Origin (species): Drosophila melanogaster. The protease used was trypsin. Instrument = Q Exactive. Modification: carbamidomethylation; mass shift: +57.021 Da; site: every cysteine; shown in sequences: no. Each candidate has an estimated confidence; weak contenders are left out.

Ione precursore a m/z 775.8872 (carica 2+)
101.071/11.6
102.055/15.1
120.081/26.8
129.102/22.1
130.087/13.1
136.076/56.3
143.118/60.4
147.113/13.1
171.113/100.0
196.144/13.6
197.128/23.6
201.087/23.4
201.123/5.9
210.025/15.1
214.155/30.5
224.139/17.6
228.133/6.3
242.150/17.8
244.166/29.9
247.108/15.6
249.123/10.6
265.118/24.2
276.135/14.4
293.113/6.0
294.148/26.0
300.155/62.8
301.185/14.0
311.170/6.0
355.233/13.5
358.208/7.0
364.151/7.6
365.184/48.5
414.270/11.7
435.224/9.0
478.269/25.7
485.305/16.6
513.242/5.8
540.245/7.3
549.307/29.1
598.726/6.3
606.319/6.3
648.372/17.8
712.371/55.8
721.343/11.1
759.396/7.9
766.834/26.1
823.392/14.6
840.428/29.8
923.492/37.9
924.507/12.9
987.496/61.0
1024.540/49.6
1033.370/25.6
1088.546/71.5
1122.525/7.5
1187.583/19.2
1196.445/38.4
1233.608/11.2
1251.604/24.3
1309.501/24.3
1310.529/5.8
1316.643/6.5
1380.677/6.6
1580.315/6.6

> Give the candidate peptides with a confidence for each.
VAEYTFQYALAM[+15.9949]K - 0.90

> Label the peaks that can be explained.
  101.07 imm(Q)
  102.06 imm(E)
  120.08 imm(F)
  129.10 y1-H2O
  130.09 y1-NH3
  136.08 imm(Y)
  143.12 a2
  147.11 y1
  171.11 b2
  201.09 int(AE)
  247.11 int(YT-H2O)
  249.12 int(TF)
  265.12 int(YT)
  276.14 int(FQ)
  293.11 int(EY)
  294.15 y2
  300.16 b3
  301.19 y3-CH4SO
  364.15 int(AEY)
  365.18 y3
  414.27 y4-CH4SO
  478.27 y4
  485.31 y5-CH4SO
  540.25 int(YTFQ)
  549.31 y5
  648.37 y6-CH4SO
  712.37 y6
  840.43 y7
  923.49 y8-CH4SO
  987.50 y8
  1024.54 y9-CH4SO
  1088.55 y9
  1251.60 y10
  1316.64 y11-CH4SO

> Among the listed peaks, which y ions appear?
y1, y2, y3, y4, y5, y6, y7, y8, y9 and y10.

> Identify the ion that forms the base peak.
mz=171.113; ion=b2; description=the first 2 residues (VA), charge 1+

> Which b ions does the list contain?
b2 and b3.